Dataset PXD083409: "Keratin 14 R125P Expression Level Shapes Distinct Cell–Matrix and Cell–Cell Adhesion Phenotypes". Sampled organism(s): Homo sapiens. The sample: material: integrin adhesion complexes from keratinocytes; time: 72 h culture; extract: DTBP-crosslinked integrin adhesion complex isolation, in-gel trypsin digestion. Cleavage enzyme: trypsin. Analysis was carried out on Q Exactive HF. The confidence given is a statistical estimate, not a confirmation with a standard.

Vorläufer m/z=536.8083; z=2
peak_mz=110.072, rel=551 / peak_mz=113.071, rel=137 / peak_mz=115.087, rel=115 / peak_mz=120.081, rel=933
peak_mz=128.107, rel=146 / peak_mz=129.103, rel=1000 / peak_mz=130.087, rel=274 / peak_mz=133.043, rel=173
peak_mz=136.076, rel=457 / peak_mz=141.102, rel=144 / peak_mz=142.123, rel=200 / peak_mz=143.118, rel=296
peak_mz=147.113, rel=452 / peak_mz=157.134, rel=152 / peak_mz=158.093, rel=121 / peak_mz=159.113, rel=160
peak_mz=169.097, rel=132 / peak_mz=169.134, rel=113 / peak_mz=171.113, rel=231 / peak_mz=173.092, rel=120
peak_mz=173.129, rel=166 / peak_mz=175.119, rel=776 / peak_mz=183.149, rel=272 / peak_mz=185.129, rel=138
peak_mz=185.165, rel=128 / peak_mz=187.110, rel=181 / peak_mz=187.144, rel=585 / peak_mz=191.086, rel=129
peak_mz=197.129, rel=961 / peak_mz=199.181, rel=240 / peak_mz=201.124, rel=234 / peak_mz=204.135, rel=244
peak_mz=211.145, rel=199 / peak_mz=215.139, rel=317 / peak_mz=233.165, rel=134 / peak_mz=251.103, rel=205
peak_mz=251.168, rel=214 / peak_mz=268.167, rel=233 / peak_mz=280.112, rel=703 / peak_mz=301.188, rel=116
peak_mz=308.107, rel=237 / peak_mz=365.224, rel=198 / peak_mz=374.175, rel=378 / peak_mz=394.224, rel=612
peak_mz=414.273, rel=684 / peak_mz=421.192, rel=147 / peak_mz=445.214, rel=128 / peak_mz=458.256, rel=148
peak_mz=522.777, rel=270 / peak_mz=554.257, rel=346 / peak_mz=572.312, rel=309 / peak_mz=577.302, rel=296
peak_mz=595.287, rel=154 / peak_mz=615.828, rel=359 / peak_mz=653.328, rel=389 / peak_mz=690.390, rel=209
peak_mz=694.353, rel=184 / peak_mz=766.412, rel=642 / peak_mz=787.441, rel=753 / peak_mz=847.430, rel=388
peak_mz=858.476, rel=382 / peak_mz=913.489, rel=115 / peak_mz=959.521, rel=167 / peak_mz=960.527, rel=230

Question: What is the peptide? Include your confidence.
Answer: ITAPLM(+31.99)PLGK
How sure: good, 90%

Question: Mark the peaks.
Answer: 129.103 = y1-18, 130.087 = y1-17, 147.113 = y1, 187.110 = y2-17, 187.144 = a2, 197.129 = b2-18, 204.135 = y2, 215.139 = b2, 268.167 = b3-18, 374.175 = internal PLM(+31.99), 394.224 = y7^2, 414.273 = y4, 445.214 = internal APLM(+31.99), 577.302 = y5, 690.390 = y6, 787.441 = y7, 858.476 = y8, 959.521 = y9